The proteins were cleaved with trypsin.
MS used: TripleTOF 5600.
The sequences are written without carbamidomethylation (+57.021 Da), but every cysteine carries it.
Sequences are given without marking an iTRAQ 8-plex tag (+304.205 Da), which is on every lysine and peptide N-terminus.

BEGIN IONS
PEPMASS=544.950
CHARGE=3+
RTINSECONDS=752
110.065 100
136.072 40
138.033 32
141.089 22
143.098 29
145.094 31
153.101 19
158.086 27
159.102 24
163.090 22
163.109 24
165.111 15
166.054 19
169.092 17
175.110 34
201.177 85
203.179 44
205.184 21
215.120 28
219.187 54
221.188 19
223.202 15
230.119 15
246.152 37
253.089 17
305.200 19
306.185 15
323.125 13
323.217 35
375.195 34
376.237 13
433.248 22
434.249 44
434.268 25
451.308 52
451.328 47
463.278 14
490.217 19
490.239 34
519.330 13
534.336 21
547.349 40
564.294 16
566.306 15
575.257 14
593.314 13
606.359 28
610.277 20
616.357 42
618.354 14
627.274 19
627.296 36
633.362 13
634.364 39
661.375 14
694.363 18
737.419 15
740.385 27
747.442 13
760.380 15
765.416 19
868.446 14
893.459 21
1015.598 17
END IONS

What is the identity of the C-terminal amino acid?
Arginine [R].

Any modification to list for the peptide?
None to report.

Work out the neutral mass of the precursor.
Multiplying (m/z − 1.00728) by 3 gives a neutral mass of 1631.828 Da.

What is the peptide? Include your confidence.
ELSMQIHDEAR
ID confidence: 0.99

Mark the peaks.
246.152 -> y2, 375.195 -> y3, 434.249 -> b1, 490.217 -> y4, 519.330 -> a2, 606.359 -> a3, 616.357 -> b3-H2O, 627.274 -> y5, 634.364 -> b3, 893.459 -> b5